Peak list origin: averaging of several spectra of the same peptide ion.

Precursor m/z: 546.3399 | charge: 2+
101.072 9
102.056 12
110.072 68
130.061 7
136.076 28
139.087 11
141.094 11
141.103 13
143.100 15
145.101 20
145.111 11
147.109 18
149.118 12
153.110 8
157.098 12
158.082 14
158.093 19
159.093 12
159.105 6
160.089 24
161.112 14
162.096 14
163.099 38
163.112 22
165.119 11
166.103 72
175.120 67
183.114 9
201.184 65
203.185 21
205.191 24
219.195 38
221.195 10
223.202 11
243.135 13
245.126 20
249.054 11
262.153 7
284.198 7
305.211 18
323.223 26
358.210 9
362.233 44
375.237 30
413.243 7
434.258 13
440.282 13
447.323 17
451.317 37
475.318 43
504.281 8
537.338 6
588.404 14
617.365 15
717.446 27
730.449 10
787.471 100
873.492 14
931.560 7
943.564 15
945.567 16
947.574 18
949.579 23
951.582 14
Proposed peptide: [iTRAQ8plex]-GIIELSR
Conf.: 0.50
Other possibilities: [iTRAQ8plex]-GILELSR, 0.50
The sequence fits with Ile and with Leu.
Annotated peaks for the first candidate:
101.072 9 ?
102.056 12 immonium E
110.072 68 ?
130.061 7 ?
136.076 28 ?
139.087 11 ?
141.094 11 ?
141.103 13 ?
143.100 15 ?
145.101 20 ?
145.111 11 ?
147.109 18 ?
149.118 12 ?
153.110 8 ?
157.098 12 ?
158.082 14 ?
158.093 19 y1-NH3
159.093 12 ?
159.105 6 ?
160.089 24 ?
161.112 14 ?
162.096 14 ?
163.099 38 ?
163.112 22 ?
165.119 11 ?
166.103 72 ?
175.120 67 y1
183.114 9 ?
201.184 65 ?
203.185 21 ?
205.191 24 ?
219.195 38 ?
221.195 10 ?
223.202 11 ?
243.135 13 ?
245.126 20 y2-NH3
249.054 11 ?
262.153 7 y2
284.198 7 ?
305.211 18 cleaved tag
323.223 26 ?
358.210 9 y3-NH3
362.233 44 b1
375.237 30 y3
413.243 7 ?
434.258 13 ?
440.282 13 ?
447.323 17 a2
451.317 37 ?
475.318 43 b2
504.281 8 y4
537.338 6 precursor-H2O²⁺
588.404 14 b3
617.365 15 y5
717.446 27 b4
730.449 10 y6
787.471 100 ?
873.492 14 ?
931.560 7 ?
943.564 15 ?
945.567 16 ?
947.574 18 ?
949.579 23 ?
951.582 14 ?

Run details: The material is from Escherichia coli. Which fragmentation method? HCD.